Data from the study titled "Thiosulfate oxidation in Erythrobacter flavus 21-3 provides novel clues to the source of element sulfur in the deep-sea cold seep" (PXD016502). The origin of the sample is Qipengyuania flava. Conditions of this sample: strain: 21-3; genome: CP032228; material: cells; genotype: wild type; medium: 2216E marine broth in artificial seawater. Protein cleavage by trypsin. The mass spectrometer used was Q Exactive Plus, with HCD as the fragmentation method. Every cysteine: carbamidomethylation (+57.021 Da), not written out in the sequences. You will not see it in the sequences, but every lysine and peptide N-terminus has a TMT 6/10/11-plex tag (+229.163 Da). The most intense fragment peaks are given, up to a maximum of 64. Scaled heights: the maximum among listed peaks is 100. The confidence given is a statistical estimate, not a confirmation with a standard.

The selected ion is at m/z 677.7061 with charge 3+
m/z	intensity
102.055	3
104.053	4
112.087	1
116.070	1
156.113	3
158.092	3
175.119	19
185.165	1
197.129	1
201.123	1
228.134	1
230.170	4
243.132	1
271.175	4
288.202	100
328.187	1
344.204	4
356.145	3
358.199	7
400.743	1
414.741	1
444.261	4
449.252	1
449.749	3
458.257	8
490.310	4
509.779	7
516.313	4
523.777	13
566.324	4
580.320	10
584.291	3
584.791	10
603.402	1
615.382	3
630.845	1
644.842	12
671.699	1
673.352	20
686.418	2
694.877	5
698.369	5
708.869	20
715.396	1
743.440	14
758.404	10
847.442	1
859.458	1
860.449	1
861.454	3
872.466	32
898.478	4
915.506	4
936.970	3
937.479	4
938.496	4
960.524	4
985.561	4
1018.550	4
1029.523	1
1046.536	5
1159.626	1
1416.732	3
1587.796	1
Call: ERAEISMLEGAVLDIR [99%]
Formula: C84[13C]4H152N23[15N]O28S; Error: -3.4 ppm; Bond coverage: 11 of 15; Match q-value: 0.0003; Protein match: Glutathione S-transferase class-mu 26 kDa isozyme (P08515); Location: 88-103; Protein's organism: Schistosoma japonicum
Fragment matches:
102.055	3	imm E
104.053	4	imm M
112.087	1	imm R-17
116.070	1	none
156.113	3	none
158.092	3	y1-17
175.119	19	y1
185.165	1	none
197.129	1	none
201.123	1	IS internal
228.134	1	GAV internal
230.170	4	cleaved tag
243.132	1	EI internal
271.175	4	y2-17
288.202	100	y2
328.187	1	VLD internal
344.204	4	none
356.145	3	none
358.199	7	b4^2
400.743	1	none
414.741	1	b5^2
444.261	4	none
449.252	1	b6-18^2
449.749	3	b6-17^2
458.257	8	b6^2
490.310	4	none
509.779	7	none
516.313	4	y4
523.777	13	b7^2
566.324	4	none
580.320	10	b8^2
584.291	3	none
584.791	10	none
603.402	1	none
615.382	3	y5
630.845	1	none
644.842	12	b9^2
671.699	1	precursor-18^3
673.352	20	b10^2
686.418	2	y6
694.877	5	none
698.369	5	b4-17
708.869	20	b11^2
715.396	1	b4
743.440	14	y7
758.404	10	b12^2
847.442	1	none
859.458	1	none
860.449	1	none
861.454	3	none
872.466	32	b14^2
898.478	4	b6-17
915.506	4	b6
936.970	3	none
937.479	4	none
938.496	4	none
960.524	4	none
985.561	4	y9
1018.550	4	none
1029.523	1	b7-17
1046.536	5	none
1159.626	1	b8
1416.732	3	b11
1587.796	1	none